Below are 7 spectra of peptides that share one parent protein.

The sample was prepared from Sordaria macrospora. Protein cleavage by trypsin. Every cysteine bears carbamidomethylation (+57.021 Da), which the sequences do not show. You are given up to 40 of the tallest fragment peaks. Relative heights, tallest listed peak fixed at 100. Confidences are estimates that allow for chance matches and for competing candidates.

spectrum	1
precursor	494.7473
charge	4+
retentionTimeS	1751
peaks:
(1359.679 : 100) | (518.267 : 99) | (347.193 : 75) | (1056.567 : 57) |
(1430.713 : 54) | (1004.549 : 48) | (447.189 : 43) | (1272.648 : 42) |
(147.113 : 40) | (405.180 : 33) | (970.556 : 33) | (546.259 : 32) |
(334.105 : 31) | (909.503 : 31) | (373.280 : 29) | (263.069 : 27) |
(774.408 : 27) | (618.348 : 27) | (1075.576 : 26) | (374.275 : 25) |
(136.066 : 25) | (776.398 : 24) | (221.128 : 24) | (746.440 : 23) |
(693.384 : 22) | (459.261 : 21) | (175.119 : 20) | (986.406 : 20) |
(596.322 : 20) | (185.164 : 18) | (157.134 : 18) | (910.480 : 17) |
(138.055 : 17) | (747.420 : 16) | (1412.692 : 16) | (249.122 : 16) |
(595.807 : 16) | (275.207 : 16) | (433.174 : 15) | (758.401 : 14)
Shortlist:
1) IAM[Oxidation]DVASSEFYKEDVKK [99%]
Fragment annotation: 147.113 is y(1), 157.134 is a(2), 263.069 is internal M[Oxidation]D, 275.207 is y(2), 334.105 is internal AM[Oxidation]D, 374.275 is y(3), 433.174 is internal AM[Oxidation]DV, 447.189 is b(4), 518.267 is a(5), 546.259 is b(5), 618.348 is y(5), 746.440 is y(6), 909.503 is y(7), 1056.567 is y(8), 1272.648 is y(10), 1359.679 is y(11), 1412.692 is y(12)-H2O, 1430.713 is y(12)

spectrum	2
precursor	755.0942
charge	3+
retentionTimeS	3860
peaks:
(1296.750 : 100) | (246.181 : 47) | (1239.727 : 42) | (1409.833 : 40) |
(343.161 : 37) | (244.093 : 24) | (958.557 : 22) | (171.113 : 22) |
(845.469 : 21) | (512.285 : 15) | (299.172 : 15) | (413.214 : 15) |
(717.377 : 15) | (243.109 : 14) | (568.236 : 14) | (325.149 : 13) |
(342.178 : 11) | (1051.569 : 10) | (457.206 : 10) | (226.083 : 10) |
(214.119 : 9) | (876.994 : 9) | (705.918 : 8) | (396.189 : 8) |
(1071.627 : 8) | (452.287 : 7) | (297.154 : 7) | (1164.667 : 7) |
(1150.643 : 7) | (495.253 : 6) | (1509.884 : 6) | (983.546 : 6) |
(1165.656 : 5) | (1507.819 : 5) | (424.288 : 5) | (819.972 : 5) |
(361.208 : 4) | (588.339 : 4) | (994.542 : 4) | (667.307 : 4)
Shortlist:
1) AVQNVNEVIGPALIKENIDVK [99%]
Fragment annotation: 171.113 is b(2), 214.119 is internal NV, 226.083 is internal NE-H2O, 243.109 is internal QN, 244.093 is internal NE, 246.181 is y(2), 299.172 is b(3), 325.149 is internal VNE-H2O, 342.178 is internal VQN, 343.161 is internal VNE, 361.208 is y(3), 396.189 is b(4)-NH3, 413.214 is b(4), 457.206 is internal NVNE, 495.253 is b(5)-NH3, 512.285 is b(5), 588.339 is y(5), 717.377 is y(6), 845.469 is y(7), 958.557 is y(8), 1239.727 is y(11), 1296.750 is y(12), 1409.833 is y(13)

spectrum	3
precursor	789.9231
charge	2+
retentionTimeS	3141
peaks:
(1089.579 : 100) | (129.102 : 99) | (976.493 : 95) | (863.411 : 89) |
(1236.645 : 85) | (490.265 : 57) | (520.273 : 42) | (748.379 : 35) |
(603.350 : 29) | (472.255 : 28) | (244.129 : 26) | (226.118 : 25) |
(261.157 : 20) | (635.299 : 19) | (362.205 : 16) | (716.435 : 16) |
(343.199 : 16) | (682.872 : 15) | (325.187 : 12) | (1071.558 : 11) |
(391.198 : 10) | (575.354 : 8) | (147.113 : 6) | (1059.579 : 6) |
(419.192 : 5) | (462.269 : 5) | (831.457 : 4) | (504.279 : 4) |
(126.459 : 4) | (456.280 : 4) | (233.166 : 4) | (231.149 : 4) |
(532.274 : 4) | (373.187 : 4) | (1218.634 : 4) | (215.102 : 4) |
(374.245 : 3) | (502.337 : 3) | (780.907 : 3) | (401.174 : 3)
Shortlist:
1) VDKFLIDLDGTTNK [99%]
Fragment annotation: 129.102 is y(1)-H2O, 147.113 is y(1), 215.102 is b(2), 244.129 is y(2)-NH3, 261.157 is y(2), 325.187 is b(3)-H2O, 343.199 is b(3), 362.205 is y(3), 374.245 is internal FLI, 391.198 is internal DKF, 462.269 is a(4), 472.255 is b(4)-H2O, 490.265 is b(4), 502.337 is internal KFLI, 504.279 is internal DKFL, 520.273 is y(5), 575.354 is a(5), 603.350 is b(5), 635.299 is y(6), 682.872 is y(12) 2+, 716.435 is b(6), 748.379 is y(7), 831.457 is b(7), 863.411 is y(8), 976.493 is y(9), 1059.579 is b(9), 1071.558 is y(10)-H2O, 1089.579 is y(10), 1218.634 is y(11)-H2O, 1236.645 is y(11)

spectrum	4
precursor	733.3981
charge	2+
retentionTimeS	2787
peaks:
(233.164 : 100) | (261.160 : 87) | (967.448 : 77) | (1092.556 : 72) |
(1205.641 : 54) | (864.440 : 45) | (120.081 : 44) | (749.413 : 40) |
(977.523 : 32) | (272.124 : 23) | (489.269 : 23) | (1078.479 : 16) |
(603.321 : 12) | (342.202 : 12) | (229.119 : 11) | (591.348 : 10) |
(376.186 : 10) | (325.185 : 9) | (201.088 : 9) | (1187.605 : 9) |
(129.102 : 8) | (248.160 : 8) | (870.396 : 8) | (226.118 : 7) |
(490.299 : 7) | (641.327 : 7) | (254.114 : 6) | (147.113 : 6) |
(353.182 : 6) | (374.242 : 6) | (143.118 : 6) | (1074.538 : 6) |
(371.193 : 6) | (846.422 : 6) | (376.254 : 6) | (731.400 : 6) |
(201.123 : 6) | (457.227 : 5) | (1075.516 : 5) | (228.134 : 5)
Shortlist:
1) FLIDLDGTTNKTK [99%]
Fragment annotation: 120.081 is imm(F), 129.102 is y(1)-H2O, 147.113 is y(1), 201.123 is internal ID-CO, 229.119 is internal ID, 233.164 is a(2), 248.160 is y(2), 261.160 is b(2), 342.202 is internal LID, 374.242 is b(3), 376.254 is y(3), 457.227 is internal IDLD, 489.269 is b(4), 490.299 is y(4), 591.348 is y(5), 603.321 is y(11) 2+, 731.400 is y(7)-H2O, 749.413 is y(7), 846.422 is y(8)-H2O, 864.440 is y(8), 977.523 is y(9), 1074.538 is y(10)-H2O, 1075.516 is y(10)-NH3, 1092.556 is y(10), 1205.641 is y(11)
Apparently also in the isolation window: EAAVQPGGDFAFEK (2+), giving 201.088 is b(2), 272.124 is b(3), 371.193 is b(4), 641.327 is y(5), 870.396 is y(8), 967.448 is y(9)

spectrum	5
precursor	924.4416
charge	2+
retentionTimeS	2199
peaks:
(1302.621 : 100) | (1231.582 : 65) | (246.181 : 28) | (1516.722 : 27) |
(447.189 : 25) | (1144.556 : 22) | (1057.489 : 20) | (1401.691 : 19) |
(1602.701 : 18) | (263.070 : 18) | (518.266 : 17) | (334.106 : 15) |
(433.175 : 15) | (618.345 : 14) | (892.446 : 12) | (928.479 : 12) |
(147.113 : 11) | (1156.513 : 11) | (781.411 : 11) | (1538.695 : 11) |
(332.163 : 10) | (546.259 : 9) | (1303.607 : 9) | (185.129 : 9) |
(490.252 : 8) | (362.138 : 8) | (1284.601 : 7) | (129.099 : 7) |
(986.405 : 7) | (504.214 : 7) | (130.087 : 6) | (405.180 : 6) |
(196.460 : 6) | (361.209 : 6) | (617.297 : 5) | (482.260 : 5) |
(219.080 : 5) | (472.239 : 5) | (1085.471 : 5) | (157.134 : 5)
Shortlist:
1) IAM[Oxidation]DVASSEFYKEDVK [99%]
Fragment annotation: 130.087 is y(1)-NH3, 147.113 is y(1), 157.134 is a(2), 185.129 is b(2), 219.080 is internal AM[Oxidation], 246.181 is y(2), 263.070 is internal M[Oxidation]D, 332.163 is b(3), 334.106 is internal AM[Oxidation]D, 361.209 is y(3), 362.138 is internal M[Oxidation]DV, 433.175 is internal AM[Oxidation]DV, 447.189 is b(4), 472.239 is y(4)-H2O, 482.260 is b(5)-CH4SO, 490.252 is y(4), 518.266 is a(5), 546.259 is b(5), 617.297 is b(6), 618.345 is y(5), 781.411 is y(6), 892.446 is parent-CH4SO 2+, 928.479 is y(7), 1144.556 is y(9), 1231.582 is y(10), 1284.601 is y(11)-H2O, 1302.621 is y(11), 1401.691 is y(12), 1516.722 is y(13), 1538.695 is b(14)-CH4SO, 1602.701 is b(14)

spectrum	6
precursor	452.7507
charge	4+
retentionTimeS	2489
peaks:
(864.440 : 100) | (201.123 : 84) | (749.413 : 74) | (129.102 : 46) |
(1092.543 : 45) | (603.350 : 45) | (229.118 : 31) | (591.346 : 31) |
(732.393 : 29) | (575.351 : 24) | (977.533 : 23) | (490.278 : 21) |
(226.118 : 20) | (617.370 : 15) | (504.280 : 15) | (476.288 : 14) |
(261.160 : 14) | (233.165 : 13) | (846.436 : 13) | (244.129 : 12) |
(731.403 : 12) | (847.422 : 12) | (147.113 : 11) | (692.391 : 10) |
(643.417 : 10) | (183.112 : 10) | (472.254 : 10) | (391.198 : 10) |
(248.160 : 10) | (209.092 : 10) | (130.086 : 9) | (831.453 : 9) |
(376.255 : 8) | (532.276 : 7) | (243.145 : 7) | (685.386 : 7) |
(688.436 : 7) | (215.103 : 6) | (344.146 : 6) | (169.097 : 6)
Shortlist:
1) VDKFLIDLDGTTNKTK [99%]
Fragment annotation: 129.102 is y(1)-H2O, 130.086 is y(1)-NH3, 147.113 is y(1), 201.123 is internal ID-CO, 215.103 is b(2), 229.118 is internal ID, 233.165 is internal FL-CO, 243.145 is internal NK, 244.129 is internal DK, 248.160 is y(2), 261.160 is internal FL, 344.146 is internal DLD, 376.255 is y(3), 391.198 is internal DKF, 472.254 is b(4)-H2O, 504.280 is internal DKFL, 575.351 is a(5), 591.346 is y(5), 603.350 is b(5), 692.391 is y(6), 731.403 is y(7)-H2O, 732.393 is y(7)-NH3, 749.413 is y(7), 831.453 is b(7), 846.436 is y(8)-H2O, 847.422 is y(8)-NH3, 864.440 is y(8), 977.533 is y(9), 1092.543 is y(10)

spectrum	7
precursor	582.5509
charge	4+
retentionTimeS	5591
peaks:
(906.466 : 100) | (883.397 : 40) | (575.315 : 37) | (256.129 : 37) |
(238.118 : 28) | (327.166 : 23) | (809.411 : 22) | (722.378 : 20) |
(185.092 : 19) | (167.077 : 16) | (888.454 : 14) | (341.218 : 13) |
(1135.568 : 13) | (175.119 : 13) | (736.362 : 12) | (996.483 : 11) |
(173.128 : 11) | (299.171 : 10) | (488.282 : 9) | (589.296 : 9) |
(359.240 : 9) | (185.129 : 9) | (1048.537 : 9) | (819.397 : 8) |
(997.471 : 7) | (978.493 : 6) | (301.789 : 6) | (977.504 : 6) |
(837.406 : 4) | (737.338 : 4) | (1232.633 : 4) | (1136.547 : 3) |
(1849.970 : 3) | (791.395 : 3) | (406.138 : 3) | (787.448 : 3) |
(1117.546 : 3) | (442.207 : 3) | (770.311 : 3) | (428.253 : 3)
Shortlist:
1) LAFQEFM[Oxidation]IVPSAAPSFSEALR [99%]
Fragment annotation: 175.119 is y(1), 185.092 is internal PS, 185.129 is b(2), 238.118 is internal PSA-H2O, 256.129 is internal PSA, 327.166 is internal PSAA, 359.240 is y(3), 488.282 is y(4), 575.315 is y(5), 589.296 is b(5), 722.378 is y(6), 736.362 is b(6), 791.395 is y(7)-H2O, 809.411 is y(7), 819.397 is b(7)-CH4SO, 883.397 is b(7), 888.454 is y(8)-H2O, 906.466 is y(8), 977.504 is y(9), 996.483 is b(8), 1048.537 is y(10), 1117.546 is y(11)-H2O, 1135.568 is y(11), 1232.633 is y(12)

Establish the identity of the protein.
Enolase (SMACR_00379, A0A8S8ZQ61).

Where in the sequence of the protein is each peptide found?
AVQNVNEVIGPALIKENIDVK (65-85), VDKFLIDLDGTTNK (90-103), VDKFLIDLDGTTNKTK (90-105), FLIDLDGTTNKTK (93-105), LAFQEFMIVPSAAPSFSEALR (164-184), IAMDVASSEFYKEDVK (243-258), IAMDVASSEFYKEDVKK (243-259).

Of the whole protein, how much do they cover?
75/438 residues (17%).